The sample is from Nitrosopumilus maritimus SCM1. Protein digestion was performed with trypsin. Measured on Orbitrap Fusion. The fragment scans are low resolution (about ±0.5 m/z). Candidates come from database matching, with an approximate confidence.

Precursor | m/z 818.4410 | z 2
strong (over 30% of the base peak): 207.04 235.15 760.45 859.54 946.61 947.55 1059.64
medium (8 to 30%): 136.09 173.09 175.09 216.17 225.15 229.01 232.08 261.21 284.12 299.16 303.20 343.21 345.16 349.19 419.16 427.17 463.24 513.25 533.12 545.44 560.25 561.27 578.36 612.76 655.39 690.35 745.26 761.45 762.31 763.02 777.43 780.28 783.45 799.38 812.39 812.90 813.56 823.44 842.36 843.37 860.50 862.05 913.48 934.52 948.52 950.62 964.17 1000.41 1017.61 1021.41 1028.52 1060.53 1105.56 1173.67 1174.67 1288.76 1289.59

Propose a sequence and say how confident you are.
SFLDNLSVTNSIIGR
Est. probability: 0.99

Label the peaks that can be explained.
y1 175.09, a2 207.04, y2 232.08, b2 235.15, y3 345.16, b4 463.24, y5 545.44, b5-NH3 560.25, b5-NH3 isotope 561.27, b6 690.35, y7 760.45, y7 isotope 761.45, b7 777.43, y8 859.54, y8 isotope 860.50, y9 946.61, y9 isotope 947.55, y10 1059.64, y10 isotope 1060.53, y11 1173.67, y11 isotope 1174.67, y12 1288.76

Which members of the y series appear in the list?
y1, y2, y3, y5, y7, y8, y9, y10, y11 and y12.

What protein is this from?
ORC1-type DNA replication protein (Nmar_1683, A9A2Q2), residues 28 to 42.